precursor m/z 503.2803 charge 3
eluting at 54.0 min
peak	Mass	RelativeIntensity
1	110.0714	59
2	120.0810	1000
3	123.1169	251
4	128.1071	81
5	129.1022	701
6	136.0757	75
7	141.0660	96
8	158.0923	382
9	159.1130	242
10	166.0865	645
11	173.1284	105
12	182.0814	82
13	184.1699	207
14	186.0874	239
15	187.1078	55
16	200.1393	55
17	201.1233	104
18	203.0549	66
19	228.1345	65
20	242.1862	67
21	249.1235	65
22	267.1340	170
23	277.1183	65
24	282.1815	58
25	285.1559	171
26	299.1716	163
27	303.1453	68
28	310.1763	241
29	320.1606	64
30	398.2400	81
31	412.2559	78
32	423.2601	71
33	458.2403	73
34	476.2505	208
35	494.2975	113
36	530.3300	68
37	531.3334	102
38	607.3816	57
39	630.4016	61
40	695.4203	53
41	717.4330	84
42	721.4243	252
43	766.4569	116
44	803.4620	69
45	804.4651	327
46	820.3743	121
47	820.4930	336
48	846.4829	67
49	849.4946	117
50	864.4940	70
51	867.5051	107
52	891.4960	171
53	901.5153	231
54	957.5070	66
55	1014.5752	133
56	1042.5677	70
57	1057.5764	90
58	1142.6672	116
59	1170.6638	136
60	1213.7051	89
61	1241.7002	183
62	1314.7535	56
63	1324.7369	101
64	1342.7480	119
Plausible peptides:
* KAFEPATGRVIATF: 99%
Formula: C70H110N18O19
Theoretical neutral mass: 1506.8195 Da
Mass error: -0.3 ppm
Bond coverage: 7 of 13
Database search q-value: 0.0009
Organism: Homo sapiens
Ion assignments: [(166.0865, "y_1 +F"), (267.1340, "y_2 +T"), (864.4940, "y_8"), (200.1393, "b_2 +KA"), (476.2505, "b_4 +FE"), (1057.5764, "b_10"), (1170.6638, "b_11 +I"), (1241.7002, "b_12 +A"), (1342.7480, "b_13 +T"), (249.1235, "y_2-H2O"), (320.1606, "y_3-H2O"), (846.4829, "y_8-H2O"), (1014.5752, "y_10-H2O"), (458.2403, "b_4-H2O"), (1324.7369, "b_13-H2O"), (1142.6672, "a_11"), (1213.7051, "a_12"), (1314.7535, "a_13"), (120.0810, "imm. F")]
Further peaks fit a co-eluting peptide: NAVNLAIKY/2 at m/z 503.29, with y_1 182.0814, b_2 186.0874, b_3 285.1559, y_2 310.1763, y_3 423.2601, y_4 494.2975, y_5 607.3816, y_6 721.4243, y_7 820.4930

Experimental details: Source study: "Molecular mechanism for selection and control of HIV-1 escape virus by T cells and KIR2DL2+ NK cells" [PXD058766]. The study's record names Homo sapiens and Human immunodeficiency virus 1. The sample: strain: CD4.221-C*12:02; material: B lymphoblastoid cells; treatment: HIV-1 NL4-3 PolV472A infection; genotype: virus Pol V472A mutant; time: 3 days post infection; extract: HLA class I peptides (W6/32 immunoprecipitation); fraction: even fraction pool. No digest: the peptides were measured without adding a protease. The spectra were recorded on Q Exactive HF.